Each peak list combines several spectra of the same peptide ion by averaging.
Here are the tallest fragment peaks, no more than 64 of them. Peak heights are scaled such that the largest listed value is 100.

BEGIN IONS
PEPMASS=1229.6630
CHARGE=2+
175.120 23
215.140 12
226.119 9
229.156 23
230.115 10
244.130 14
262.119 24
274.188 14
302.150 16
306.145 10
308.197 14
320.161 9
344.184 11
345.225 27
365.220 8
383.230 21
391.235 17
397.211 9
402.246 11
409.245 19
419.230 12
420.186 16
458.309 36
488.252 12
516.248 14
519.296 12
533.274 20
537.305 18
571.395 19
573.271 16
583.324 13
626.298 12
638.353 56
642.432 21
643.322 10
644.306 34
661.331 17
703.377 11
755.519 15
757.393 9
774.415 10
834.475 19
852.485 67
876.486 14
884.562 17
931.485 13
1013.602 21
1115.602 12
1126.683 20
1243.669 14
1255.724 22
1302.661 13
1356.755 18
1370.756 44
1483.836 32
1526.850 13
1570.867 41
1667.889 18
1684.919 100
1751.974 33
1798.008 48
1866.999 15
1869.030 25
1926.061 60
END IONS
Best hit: SAFNLGAINSLDELEELAILAVR 0.99
Chemical formula: C109H180N28O36; Calculated mass: 2457.3115 Da; Cleavages seen: 20 of 22; Order not fixed by the main ion series: S1-F3
Fragment assignments: {"175.12": "y1", "274.19": "y2", "345.23": "y3", "458.31": "y4", "571.40": "y5", "642.43": "y6", "755.52": "y7", "884.56": "y8", "1013.60": "y9", "1126.68": "y10", "1255.72": "y11", "1370.76": "y12", "1483.84": "y13", "1570.87": "y14", "1684.92": "y15", "1798.01": "y16", "1869.03": "y17", "1926.06": "y18", "306.15": "b3", "420.19": "b4", "533.27": "b5", "661.33": "b7", "774.42": "b8", "1667.89": "y15-NH3", "516.25": "b5-NH3", "573.27": "b6-NH3", "643.32": "b7-H2O", "644.31": "b7-NH3", "757.39": "b8-NH3", "262.12": "int. FN"}

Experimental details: The analysed material came from Escherichia coli. Fragmentation was done with HCD.